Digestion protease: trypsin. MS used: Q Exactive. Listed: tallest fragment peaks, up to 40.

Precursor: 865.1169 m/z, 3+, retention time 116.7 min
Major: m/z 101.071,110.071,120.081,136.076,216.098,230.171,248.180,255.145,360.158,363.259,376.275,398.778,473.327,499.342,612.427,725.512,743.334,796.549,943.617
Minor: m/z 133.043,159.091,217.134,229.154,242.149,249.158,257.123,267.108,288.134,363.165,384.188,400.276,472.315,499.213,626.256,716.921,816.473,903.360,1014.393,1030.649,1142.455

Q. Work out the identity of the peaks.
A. 255.145 y2 | 384.188 y3 | 499.213 y4 | 743.334 y6 | 903.360 y7 | 400.276 b2 | 499.342 b3 | 612.427 b4 | 725.512 b5 | 796.549 b6 | 943.617 b7 | 1030.649 b8 | 363.165 y6-H2O^2+ | 1014.393 y8-NH3 | 1142.455 y9-NH3 | 216.098 int(SQ) | 242.149 int(LQ) | 257.123 int(QQ) | 267.108 int(EH) | 360.158 int(PFD) | 626.256 int(PFDEH) | 101.071 immonium Q | 110.071 immonium H | 120.081 immonium F | 133.043 immonium C(cam) | 136.076 immonium Y | 230.171 cleaved tag

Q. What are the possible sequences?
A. [TMT6plex]-GLVLIAFSQYLQQC[Carbamidomethyl]PFDEHV (high)

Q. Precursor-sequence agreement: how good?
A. Taking 865.1156 as the calculated m/z, the error equals +1.5 ppm.

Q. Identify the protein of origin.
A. Albumin (ALB, P02769), residues 45 to 64.